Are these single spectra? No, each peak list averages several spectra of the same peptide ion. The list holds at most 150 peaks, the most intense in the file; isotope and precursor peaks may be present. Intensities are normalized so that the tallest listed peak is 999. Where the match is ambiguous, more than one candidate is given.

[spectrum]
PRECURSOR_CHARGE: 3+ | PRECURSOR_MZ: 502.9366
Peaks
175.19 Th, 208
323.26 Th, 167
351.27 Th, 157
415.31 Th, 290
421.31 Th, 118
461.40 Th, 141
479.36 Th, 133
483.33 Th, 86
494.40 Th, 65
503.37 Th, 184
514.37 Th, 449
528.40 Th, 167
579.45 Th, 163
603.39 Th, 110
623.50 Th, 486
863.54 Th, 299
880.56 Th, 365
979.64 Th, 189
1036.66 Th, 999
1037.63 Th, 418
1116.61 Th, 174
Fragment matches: [(528.40, "b5"), (623.50, "y5"), (863.54, "y7-NH3"), (880.56, "y7"), (979.64, "y8"), (1036.66, "y9"), (1037.63, "y9 isotope")]
Best match: IYGHGVQEYLSIK (good)
PTMs: none
Calculated mass: 1505.7878 Da
Explained intensity: 54%
Backbone bonds with an ion: 4 of 12
Residues whose order the peaks leave open: I1-H4, Q7-E8, Y9-K13

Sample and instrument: Species: Zea mays. The technique used to fragment the peptides was HCD. Low-resolution MS/MS; allow 0.5 m/z on fragment masses.